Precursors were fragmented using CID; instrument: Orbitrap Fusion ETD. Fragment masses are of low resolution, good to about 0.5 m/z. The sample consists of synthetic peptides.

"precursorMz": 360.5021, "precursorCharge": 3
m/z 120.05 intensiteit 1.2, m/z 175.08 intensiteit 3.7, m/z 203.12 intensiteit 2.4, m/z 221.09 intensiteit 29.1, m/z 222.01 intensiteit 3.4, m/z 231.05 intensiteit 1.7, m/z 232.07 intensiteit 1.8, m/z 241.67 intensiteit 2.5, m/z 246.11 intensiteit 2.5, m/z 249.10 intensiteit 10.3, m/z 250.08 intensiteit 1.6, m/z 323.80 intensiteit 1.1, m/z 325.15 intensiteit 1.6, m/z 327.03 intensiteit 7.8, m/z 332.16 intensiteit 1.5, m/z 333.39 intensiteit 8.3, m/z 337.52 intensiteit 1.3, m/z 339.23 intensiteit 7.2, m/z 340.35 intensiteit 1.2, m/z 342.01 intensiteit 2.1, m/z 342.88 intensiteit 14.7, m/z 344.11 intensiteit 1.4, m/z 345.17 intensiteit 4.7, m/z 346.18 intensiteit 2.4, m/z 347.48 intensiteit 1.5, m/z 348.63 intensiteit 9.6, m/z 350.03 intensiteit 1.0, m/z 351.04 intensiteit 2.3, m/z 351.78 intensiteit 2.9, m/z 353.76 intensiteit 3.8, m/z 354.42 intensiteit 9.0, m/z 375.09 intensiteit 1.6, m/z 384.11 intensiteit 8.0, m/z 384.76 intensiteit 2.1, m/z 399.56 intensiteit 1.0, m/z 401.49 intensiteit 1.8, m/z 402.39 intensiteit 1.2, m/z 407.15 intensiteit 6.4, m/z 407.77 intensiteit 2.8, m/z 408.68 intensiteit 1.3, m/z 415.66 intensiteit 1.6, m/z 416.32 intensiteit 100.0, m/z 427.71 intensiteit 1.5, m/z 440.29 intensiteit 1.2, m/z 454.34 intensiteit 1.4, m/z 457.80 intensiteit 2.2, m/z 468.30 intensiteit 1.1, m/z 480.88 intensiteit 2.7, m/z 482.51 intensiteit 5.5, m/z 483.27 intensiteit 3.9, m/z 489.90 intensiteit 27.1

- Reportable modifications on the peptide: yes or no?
  Affirmative: oxidation on M3.

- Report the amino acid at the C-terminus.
  Arginine (R).

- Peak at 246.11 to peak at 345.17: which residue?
  Spacing 99.06 -> valine (V), residue mass 99.07.

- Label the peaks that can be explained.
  {"y1": 175.08, "a2": 221.09, "y4²⁺": 241.67, "y2": 246.11, "b2": 249.10, "y6²⁺": 342.88, "y3": 345.17, "p-H2O³⁺": 354.42, "y7²⁺": 416.32, "y8²⁺": 489.90}

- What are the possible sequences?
  TFM(ox)SDHVAR (firm, 99%)

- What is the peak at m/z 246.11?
  It is y2 at m/z 246.11: the last 2 residues (AR), charge 1+.

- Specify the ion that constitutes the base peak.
  That's y7²⁺ at m/z 416.32, in other words the last 7 residues (MSDHVAR), charge 2+.

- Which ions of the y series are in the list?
  y1, y2, y3, y4, y6, y7 and y8.

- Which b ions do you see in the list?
  b2.